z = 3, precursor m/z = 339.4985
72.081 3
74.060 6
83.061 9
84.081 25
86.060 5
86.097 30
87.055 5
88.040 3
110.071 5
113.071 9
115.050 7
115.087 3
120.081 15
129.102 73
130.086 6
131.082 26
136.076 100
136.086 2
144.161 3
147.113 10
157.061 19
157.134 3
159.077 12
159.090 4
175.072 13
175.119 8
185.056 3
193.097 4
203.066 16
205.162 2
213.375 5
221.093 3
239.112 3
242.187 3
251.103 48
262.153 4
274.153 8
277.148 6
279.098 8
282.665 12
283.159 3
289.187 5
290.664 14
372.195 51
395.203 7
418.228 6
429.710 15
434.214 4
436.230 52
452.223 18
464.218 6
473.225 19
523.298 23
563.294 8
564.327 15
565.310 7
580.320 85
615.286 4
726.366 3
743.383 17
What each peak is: 74.06 = y1²⁺, 84.08 = imm(K-NH3), 87.06 = internal-GG-CO, 88.04 = imm(D), 115.05 = internal-GG, 129.10 = y1-H2O, 130.09 = y1-NH3, 131.08 = a2, 136.08 = imm(Y), 147.11 = y1, 159.08 = b2, 175.07 = internal-SD-CO, 185.06 = internal-SD-H2O, 193.10 = internal-YG-CO, 203.07 = internal-SD, 221.09 = internal-YG, 251.10 = internal-DY-CO, 262.15 = y4²⁺, 279.10 = internal-DY, 290.66 = y5²⁺, 372.20 = y6²⁺, 429.71 = y7²⁺, 434.21 = internal-GGYR, 464.22 = y8-H2O²⁺, 473.23 = y8²⁺, 523.30 = y4, 563.29 = y5-NH3, 580.32 = y5, 743.38 = y6
Candidate: ASDYGGYRK, near certain
Molecular formula: C44H65N13O15 | Precursor mass error: +1.3 ppm | Share of listed intensity explained: 69% | Neutral mass: 1015.474 Da | Residues whose order the peaks leave open: G6-R8

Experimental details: The sample material stems from Maribacter sp. MAR_2009_72. Experimental condition: strain: MAR_2009_72 (DSM 29384); material: cells; medium: HaHa_100V with 0.3 g/L casamino acids; treatment: galactose; dose: 2 g/L; time: harvest at OD600 0.25. The proteins had been digested by trypsin. Instrument: Q Exactive HF, HCD.